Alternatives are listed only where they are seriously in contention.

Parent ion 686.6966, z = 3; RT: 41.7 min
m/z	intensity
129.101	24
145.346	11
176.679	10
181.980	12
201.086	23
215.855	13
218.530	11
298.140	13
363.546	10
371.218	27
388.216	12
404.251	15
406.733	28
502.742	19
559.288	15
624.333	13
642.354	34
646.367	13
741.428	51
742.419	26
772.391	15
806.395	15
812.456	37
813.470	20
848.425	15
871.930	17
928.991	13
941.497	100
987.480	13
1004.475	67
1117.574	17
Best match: ARLEATVAEINDELEKEK (highly likely)
Theoretical neutral mass: 2057.0641 Da
Matched intensity: 70%
Backbone bonds with an ion: 8 of 17
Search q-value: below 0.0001
Species: Caenorhabditis elegans
Neutral mass: 2057.068 Da
Labelled peaks: y1-H2O = 129.101; internal-EA = 201.086; b7(2+) = 371.218; y6(2+) = 388.216; y3 = 404.251; b8(2+) = 406.733; y8(2+) = 502.742; y9(2+) = 559.288; b6 = 642.354; y5 = 646.367; b7 = 741.428; b8 = 812.456; b9 = 941.497; y8-NH3 = 987.480; y8 = 1004.475; y9 = 1117.574

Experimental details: The biological source of the sample is Caenorhabditis elegans. Experimental condition: material: embryos; treatment: heat stress (26 °C); extract: GFP-Trap immunoprecipitation. Cleavage enzyme: trypsin. Fragmentation was carried out by HCD, with Orbitrap Exploris 480 as the instrument.